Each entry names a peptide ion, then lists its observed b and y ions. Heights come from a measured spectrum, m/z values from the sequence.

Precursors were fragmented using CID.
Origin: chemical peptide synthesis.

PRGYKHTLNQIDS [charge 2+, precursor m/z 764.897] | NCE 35
254.161 1 b2
462.219 1 y4
474.246 2 b4
534.291 2 b9^2
576.262 3 y5
598.320 10 b10^2
602.341 16 b5
638.320 1 y11^2
654.862 17 b11^2
689.346 2 y6
712.376 100 b12^2
716.371 1 y12^2
739.400 7 b6
790.394 1 y7
840.448 2 b7
927.453 10 y8
953.532 8 b8
1055.548 2 y9
1067.574 3 b9
1275.633 1 y11

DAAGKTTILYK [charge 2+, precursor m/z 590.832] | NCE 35
187.071 7 b2
258.108 7 b3
310.176 30 y2
315.130 8 b4
423.260 16 y3
433.771 6 y7^2
443.225 5 b5
462.282 25 y8^2
497.800 91 y9^2
533.319 100 y10^2
536.344 7 y4
544.273 6 b6
637.392 13 y5
645.320 3 b7
738.440 65 y6
758.404 15 b8
866.535 13 y7
871.488 28 b9
923.556 36 y8
994.593 11 y9
1034.552 16 b10

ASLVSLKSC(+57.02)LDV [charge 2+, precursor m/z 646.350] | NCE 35
233.113 12 y2
272.160 7 b3
346.197 3 y3
361.181 2 y6^2
371.229 19 b4
458.261 8 b5
473.755 2 b9^2
506.228 6 y4
510.773 4 y9^2
530.297 8 b10^2
567.315 11 y10^2
571.345 21 b6
587.810 100 b11^2
593.260 17 y5
610.831 5 y11^2
699.440 11 b7
721.355 32 y6
786.472 8 b8
834.439 18 y7
921.471 69 y8
946.503 11 b9
1020.539 15 y9
1059.587 39 b10
1133.623 1 y10
1174.614 5 b11